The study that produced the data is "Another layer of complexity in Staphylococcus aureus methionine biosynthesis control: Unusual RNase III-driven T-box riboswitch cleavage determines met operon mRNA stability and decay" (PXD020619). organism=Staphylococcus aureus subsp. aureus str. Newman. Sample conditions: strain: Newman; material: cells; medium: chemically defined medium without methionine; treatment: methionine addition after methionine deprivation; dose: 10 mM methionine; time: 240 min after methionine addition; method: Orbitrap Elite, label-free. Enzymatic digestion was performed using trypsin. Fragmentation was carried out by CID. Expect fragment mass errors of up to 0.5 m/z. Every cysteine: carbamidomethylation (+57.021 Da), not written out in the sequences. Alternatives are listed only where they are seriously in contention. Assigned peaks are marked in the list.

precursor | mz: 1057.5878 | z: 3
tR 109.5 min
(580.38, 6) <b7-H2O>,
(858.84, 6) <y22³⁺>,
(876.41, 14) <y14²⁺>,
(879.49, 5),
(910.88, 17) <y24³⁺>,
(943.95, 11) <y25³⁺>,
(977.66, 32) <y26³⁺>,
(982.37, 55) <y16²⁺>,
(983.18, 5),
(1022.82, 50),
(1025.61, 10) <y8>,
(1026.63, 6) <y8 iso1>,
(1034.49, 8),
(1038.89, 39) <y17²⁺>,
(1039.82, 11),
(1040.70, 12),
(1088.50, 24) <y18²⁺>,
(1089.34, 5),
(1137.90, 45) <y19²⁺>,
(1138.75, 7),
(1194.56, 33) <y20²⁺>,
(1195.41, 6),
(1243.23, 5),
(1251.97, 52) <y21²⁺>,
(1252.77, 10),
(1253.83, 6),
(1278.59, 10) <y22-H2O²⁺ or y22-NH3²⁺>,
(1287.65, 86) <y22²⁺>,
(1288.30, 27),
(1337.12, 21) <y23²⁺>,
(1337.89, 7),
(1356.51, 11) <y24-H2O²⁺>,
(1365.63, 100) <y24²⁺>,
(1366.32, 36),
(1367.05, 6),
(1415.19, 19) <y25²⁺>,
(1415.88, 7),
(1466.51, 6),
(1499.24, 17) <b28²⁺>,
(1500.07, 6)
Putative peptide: AGITVGVADIVVLPDKQQILDEHEKLVDR - confident, 99%
Modified residues: none
Chemical formula: C140H236N38O45
Calculated mass: 3169.7347 Da
Mass error: +2.2 ppm
Backbone bonds with an ion: 14 of 28
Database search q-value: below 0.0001
Order not shown by the fragments: A1-I3, P14-D15, K16-D21, E22-D28